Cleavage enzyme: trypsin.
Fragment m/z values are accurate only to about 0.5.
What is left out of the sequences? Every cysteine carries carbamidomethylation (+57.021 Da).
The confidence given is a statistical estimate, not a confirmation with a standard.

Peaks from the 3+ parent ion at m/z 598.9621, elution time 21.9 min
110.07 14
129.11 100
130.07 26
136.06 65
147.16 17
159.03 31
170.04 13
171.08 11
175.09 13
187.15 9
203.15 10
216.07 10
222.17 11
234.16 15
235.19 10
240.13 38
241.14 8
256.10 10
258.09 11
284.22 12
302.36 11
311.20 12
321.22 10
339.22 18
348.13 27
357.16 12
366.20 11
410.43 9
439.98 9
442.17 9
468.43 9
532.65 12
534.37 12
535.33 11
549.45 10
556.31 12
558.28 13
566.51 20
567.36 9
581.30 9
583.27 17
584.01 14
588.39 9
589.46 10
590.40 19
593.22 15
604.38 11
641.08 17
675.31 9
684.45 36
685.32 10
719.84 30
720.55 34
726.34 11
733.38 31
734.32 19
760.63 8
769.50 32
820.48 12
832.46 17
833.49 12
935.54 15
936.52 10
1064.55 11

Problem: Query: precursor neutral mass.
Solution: Take the m/z, subtract 1.00728, multiply what remains by 3, and you get 1793.864 Da.

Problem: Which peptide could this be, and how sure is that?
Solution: EKVASDTEDTDRITSK
Confidence: 99%

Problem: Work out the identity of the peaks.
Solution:
129.11  y(1)-H2O
147.16  y(1)
234.16  y(2)
240.13  b(2)-H2O
258.09  b(2)
339.22  b(3)-H2O
357.16  b(3)
366.20  b(7)++
468.43  y(8)++
556.31  y(15)+++
583.27  y(10)++
593.22  prec-H2O+++
604.38  y(5)
641.08  y(11)++
684.45  y(12)++
719.84  y(13)++
769.50  y(14)++
820.48  y(7)
935.54  y(8)
936.52  y(8) iso1
1064.55  y(9)

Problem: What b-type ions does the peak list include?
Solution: b2, b3 and b7.

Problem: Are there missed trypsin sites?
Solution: Yes; the enzyme missed 2, after K2 and R12.

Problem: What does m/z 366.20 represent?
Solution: What appears at m/z 366.20 is b(7)++, namely the first 7 residues (EKVASDT), charge 2+.

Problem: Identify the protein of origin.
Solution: Arginine-glutamic acid dipeptide repeats protein (Rere, Q80TZ9), residues 652 to 667.